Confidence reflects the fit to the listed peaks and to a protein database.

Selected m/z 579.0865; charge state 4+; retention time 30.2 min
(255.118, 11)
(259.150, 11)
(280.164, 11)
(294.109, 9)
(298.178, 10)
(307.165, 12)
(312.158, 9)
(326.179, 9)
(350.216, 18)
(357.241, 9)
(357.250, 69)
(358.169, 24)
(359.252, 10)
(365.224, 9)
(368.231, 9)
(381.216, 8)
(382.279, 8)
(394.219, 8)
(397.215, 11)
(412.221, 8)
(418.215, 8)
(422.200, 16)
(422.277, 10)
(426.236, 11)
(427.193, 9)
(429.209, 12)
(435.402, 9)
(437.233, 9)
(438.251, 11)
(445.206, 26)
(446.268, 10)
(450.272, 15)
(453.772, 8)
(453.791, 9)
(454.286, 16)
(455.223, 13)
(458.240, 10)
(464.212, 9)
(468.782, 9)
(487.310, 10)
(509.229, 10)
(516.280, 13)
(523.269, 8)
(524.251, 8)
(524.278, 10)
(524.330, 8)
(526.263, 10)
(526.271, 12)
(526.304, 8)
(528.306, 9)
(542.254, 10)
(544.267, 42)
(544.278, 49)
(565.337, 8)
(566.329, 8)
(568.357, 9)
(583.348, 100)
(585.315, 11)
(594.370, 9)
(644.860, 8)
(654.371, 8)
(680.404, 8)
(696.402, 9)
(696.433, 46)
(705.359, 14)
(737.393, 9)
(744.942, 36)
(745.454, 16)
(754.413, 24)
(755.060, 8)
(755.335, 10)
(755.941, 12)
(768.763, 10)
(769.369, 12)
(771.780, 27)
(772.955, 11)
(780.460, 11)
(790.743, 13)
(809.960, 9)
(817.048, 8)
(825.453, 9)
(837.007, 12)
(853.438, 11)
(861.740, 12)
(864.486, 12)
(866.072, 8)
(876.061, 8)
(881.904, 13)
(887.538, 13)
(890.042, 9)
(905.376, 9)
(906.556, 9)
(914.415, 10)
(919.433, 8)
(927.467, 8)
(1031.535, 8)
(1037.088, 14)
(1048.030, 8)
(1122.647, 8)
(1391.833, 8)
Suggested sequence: NKDSVPLAPAKAQSPLLPEPLK
Match probability: 0.99
Other contenders: nothing close
Modified residues: none; Molecular formula: C105H177N27O31; Monoisotopic mass: 2312.3104 Da; Precursor error: +2.8 ppm; Explained intensity: 42%; Source protein: Microtubule-associated protein 6 (Map6, Q7TSJ2); Taxon: Mus musculus
Peak annotations: 298.178 (SPL internal), 312.158 (b6-H2O^2+), 357.250 (y3), 358.169 (b3), 368.231 (APAK internal), 426.236 (QSPL internal), 427.193 (b4-H2O), 445.206 (b4), 450.272 (PLAPA internal), 453.791 (y8^2+), 516.280 (a5), 526.263 (b5-H2O), 544.267 (b5), 565.337 (y5-H2O), 566.329 (y5-NH3), 583.348 (y5), 696.433 (y6), 737.393 (b7-NH3), 744.942 (y14^2+), 754.413 (b7), 771.780 (precursor^3+), 780.460 (y15^2+), 825.453 (b8), 837.007 (y16^2+), 906.556 (y8), 1391.833 (y13)

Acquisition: The specimen is from Mus musculus. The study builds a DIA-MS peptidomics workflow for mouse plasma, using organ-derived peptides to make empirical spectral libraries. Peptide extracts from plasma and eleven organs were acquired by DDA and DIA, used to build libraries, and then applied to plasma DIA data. Data were acquired on peptides that had not been treated with a protease. Acquisition was done on timsTOF HT.